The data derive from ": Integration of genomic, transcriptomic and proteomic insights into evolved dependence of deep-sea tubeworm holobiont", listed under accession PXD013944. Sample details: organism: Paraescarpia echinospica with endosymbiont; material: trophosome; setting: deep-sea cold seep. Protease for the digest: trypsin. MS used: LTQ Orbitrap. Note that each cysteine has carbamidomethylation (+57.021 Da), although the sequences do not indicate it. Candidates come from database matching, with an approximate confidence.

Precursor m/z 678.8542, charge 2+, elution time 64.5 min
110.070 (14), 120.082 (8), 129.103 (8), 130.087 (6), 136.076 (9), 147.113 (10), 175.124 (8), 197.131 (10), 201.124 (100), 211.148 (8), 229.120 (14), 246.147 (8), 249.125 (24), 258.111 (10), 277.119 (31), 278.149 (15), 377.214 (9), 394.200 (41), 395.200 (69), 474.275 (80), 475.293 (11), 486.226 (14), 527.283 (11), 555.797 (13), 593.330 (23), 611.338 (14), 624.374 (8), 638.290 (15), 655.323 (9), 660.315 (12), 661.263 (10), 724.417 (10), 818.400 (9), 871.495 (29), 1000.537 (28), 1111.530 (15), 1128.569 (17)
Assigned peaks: y1 at 147.113; y2 at 278.149; y3 at 377.214; y4 at 474.275; y5 at 611.338; y6 at 724.417; y7 at 871.495; y8 at 1000.537; y9 at 1128.569; b2 at 229.120; b4 at 486.226; y1-H2O at 129.103; y1-NH3 at 130.087; y9-H2O^2+ at 555.797; a2 at 201.124; int PV at 197.131; int EF-CO at 249.125; int QE at 258.111; int EF at 277.119; imm(H) at 110.070; imm(F) at 120.082
Match: DIQEFLHPVMK
Confidence in the match: near certain, 99%
Modified residues: none; Molecular formula: C62H97N15O17S; Calculated monoisotopic mass: 1355.6908 Da; Backbone bonds with an ion: 9 of 10; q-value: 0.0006; Measured neutral mass: 1355.694 Da; Residues the ladder does not order: D1-I2